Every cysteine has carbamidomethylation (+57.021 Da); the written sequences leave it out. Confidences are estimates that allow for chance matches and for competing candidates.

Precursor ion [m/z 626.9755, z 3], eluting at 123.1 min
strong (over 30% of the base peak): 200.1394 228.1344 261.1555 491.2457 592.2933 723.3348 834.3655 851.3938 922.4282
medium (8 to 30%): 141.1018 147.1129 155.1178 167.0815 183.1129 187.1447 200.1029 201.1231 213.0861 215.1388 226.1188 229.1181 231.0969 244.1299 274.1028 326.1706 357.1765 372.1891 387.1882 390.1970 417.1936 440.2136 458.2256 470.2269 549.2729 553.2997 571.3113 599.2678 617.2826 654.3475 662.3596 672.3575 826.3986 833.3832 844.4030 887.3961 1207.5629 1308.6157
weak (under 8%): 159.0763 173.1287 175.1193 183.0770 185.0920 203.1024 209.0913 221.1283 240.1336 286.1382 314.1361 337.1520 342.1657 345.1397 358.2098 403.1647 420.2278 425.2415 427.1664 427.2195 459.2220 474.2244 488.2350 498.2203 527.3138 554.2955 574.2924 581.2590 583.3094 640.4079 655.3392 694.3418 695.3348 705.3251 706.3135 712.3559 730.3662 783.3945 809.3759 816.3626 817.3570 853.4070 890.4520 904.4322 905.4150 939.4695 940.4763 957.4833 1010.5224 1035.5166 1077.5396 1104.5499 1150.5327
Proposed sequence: NIETLTGDLAQMTTENK (confidence 99%)
Modified residues: none; Calculated monoisotopic mass: 1877.9041 Da; Precursor mass error: +0.3 ppm; Share of listed intensity explained: 76%; Cleavages seen: 15 of 16; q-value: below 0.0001; Observed mass: 1877.905 Da
Fragment annotation:
| m/z | ion |
|---|---|
| 147.1129 | y1 |
| 159.0763 | TG internal |
| 185.0920 | TT-H2O internal |
| 187.1447 | TL-CO internal |
| 200.1029 | AQ internal |
| 200.1394 | a2 |
| 201.1231 | DL-CO internal |
| 203.1024 | TT internal |
| 213.0861 | ET-H2O internal |
| 215.1388 | TL internal |
| 228.1344 | b2 |
| 229.1181 | DL internal |
| 231.0969 | ET internal |
| 244.1299 | y2-NH3 |
| 261.1555 | y2 |
| 274.1028 | TGD internal |
| 286.1382 | GDL internal |
| 345.1397 | TEN internal |
| 357.1765 | b3 |
| 372.1891 | y3-H2O |
| 387.1882 | LTGD internal |
| 390.1970 | y3 |
| 417.1936 | y7-H2O²⁺ |
| 440.2136 | b4-H2O |
| 458.2256 | b4 |
| 474.2244 | y4-NH3 |
| 491.2457 | y4 |
| 553.2997 | b5-H2O |
| 571.3113 | b5 |
| 592.2933 | y5 |
| 654.3475 | b6-H2O |
| 672.3575 | b6 |
| 705.3251 | y6-H2O |
| 706.3135 | y6-NH3 |
| 712.3559 | b7-NH3 |
| 723.3348 | y6 |
| 826.3986 | y15²⁺ |
| 833.3832 | y7-H2O |
| 834.3655 | y7-NH3 |
| 844.4030 | b8 |
| 851.3938 | y7 |
| 922.4282 | y8 |
| 939.4695 | b9-H2O |
| 957.4833 | b9 |
| 1010.5224 | b10-H2O |
| 1035.5166 | y9 |
| 1150.5327 | y10 |
| 1207.5629 | y11 |
| 1308.6157 | y12 |

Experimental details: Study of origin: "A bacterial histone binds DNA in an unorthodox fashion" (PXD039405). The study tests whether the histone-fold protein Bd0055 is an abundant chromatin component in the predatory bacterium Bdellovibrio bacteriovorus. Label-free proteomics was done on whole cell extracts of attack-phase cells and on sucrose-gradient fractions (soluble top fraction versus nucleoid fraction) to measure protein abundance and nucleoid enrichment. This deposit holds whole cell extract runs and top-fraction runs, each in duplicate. Sample conditions: organism: Bdellovibrio bacteriovorus; material: cells; extract: whole cell extract; method: Q Exactive, HCD, 120 min gradient. The protease here was trypsin. The method of fragmentation was HCD.